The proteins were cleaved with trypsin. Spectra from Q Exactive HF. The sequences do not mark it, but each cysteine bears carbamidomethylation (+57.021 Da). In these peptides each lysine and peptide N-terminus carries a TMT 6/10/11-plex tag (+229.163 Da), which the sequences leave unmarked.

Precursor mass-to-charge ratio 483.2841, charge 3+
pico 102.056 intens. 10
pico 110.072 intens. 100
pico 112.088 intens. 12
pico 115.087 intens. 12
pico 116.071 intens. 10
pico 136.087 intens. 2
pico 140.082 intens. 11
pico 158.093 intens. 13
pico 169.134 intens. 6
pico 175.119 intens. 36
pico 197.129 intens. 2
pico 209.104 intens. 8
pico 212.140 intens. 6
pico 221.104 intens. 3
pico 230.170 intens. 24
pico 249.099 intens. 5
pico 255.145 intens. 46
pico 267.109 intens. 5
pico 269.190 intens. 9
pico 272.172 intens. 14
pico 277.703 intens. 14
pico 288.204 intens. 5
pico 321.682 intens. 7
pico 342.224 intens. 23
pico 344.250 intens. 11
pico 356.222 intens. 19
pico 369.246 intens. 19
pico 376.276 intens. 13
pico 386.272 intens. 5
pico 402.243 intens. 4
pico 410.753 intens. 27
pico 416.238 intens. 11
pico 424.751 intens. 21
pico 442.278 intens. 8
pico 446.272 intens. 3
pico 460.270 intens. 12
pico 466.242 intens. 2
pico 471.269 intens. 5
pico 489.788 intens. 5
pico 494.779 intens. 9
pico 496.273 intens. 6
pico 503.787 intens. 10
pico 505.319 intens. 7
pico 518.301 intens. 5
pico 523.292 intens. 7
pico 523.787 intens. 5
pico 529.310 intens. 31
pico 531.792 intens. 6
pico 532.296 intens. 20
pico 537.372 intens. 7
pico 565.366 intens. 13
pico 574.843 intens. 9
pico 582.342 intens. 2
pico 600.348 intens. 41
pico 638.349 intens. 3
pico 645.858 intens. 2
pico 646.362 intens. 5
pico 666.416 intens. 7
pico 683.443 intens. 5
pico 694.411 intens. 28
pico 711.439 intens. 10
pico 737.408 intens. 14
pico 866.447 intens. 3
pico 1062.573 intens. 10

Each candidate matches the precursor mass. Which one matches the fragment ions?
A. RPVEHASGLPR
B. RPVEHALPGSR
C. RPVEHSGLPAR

A, RPVEHASGLPR.

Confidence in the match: 99%
Annotation: 102.056 imm E, 110.072 imm H, 112.088 imm R-NH3, 158.093 y1-NH3, 169.134 int PV-CO, 175.119 y1, 197.129 int PV, 209.104 int HA, 230.170 tag ion, 249.099 int EH-H2O, 255.145 y2-NH3, 267.109 int EH, 272.172 y2, 356.222 b4^2, 386.272 b1, 416.238 b5-NH3^2, 424.751 b5^2, 442.278 y4, 460.270 b6^2, 494.779 b7-H2O^2, 503.787 b7^2, 523.292 b8-H2O^2, 523.787 b8-NH3^2, 529.310 y5, 531.792 y10^2, 532.296 b8^2, 565.366 b3-NH3, 582.342 y6-H2O, 600.348 y6, 683.443 a4, 694.411 b4-NH3, 711.439 b4, 737.408 y7, 866.447 y8, 1062.573 y10